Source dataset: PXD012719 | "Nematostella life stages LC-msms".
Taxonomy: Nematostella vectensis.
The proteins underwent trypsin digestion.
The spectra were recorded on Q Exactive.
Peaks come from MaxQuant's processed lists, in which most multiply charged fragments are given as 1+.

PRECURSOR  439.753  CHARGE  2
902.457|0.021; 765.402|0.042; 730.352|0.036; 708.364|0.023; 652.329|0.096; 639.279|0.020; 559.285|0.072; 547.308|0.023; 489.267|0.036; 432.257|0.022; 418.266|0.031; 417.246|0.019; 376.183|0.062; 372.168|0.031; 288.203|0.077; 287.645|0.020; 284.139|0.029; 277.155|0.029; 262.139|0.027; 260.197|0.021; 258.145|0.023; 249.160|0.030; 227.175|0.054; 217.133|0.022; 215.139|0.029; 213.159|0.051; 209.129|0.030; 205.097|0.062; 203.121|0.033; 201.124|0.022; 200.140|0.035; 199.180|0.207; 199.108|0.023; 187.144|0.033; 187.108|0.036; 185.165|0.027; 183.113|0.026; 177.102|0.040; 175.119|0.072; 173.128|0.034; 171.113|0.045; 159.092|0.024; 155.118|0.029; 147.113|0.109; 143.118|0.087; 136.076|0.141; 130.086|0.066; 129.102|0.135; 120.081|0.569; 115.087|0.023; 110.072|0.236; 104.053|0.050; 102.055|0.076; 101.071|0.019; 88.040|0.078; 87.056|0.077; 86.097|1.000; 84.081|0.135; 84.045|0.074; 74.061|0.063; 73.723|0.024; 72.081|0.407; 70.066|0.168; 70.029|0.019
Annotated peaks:
| m/z | ion |
|---|---|
| 84.081 | Imm-K-NH3 |
| 86.097 | Imm-L/I |
| 87.056 | Imm-N |
| 88.040 | Imm-D |
| 129.102 | y1-H2O |
| 130.086 | y1-NH3 |
| 136.076 | Imm-Y |
| 147.113 | y1 |
| 199.180 | a2 |
| 227.175 | b2 |
| 262.139 | y2 |
| 376.183 | y3 |
| 489.267 | y4 |
| 652.329 | y5 |
Top candidate: LLYINDK (probable, 95%)
Share of listed intensity explained: 42%
From protein: Peptidase S9 prolyl oligopeptidase catalytic domain-containing protein (NEMVEDRAFT_v1g163628, A7RWV1)
Order not fixed by the main ion series: none